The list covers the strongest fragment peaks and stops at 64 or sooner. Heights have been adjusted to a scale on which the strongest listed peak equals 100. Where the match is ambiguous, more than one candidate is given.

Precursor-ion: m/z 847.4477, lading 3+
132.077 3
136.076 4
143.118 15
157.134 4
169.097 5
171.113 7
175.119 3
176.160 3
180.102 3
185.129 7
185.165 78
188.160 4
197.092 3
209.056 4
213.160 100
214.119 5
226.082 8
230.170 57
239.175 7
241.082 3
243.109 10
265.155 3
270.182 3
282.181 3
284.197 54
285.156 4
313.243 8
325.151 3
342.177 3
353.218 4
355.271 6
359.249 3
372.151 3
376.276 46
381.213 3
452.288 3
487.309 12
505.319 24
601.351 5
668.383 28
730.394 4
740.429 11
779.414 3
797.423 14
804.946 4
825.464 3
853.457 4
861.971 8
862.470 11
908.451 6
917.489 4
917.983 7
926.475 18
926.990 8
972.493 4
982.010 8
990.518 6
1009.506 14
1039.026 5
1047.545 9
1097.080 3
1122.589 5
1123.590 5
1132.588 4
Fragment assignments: 376.276 y1; 505.319 y2; 668.383 y3; 797.423 y4; 926.475 y5; 213.160 b2; 284.197 b3; 359.249 y1-NH3; 487.309 y2-H2O; 779.414 y4-H2O; 908.451 y5-H2O; 1122.589 y7-CH4SO; 1009.506 b15-H2O^2; 185.165 a2; 143.118 int AV-CO; 157.134 int LA-CO; 171.113 int AV; 185.129 int LA; 214.119 int VN; 243.109 int NQ; 285.156 int AVN; 342.177 int VNQ; 372.151 int NQE; 601.351 int NEK(+229.16); 730.394 int ENEK(+229.16); 136.076 immonium Y; 230.170 tag ion; 1123.590 y7-CH4SO isotope
First choice: VLAVNQENEK(+229.16)LM(+15.99)EEYEK(+229.16), 90%
Modifications: a TMT 6/10/11-plex tag on K10, oxidation on M12 and a TMT 6/10/11-plex tag on K17 | Elemental formula: C105[13C]8H184N24[15N]2O37S | Theoretical neutral mass: 2539.3246 Da | Precursor error: -1.3 ppm | Source protein: Alpha-actinin-3 (Actn3, O88990) | Measured neutral mass: 2539.321 Da | Order taken from the database: V1-L2, V4-M12

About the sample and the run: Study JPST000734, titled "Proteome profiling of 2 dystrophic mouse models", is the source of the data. Species sampled: Mus musculus. Sample conditions: strain: C57BL/6 background; material: tibialis anterior muscle; health: mixed: healthy and Duchenne muscular dystrophy models; time: 80 weeks of age; multiplexed genotypes: wild type, mdx, mdx52 (3 mice each); fraction: IEF fraction 47. The peptides result from digestion with trypsin. Fragment spectra were generated by HCD and measured on Q Exactive.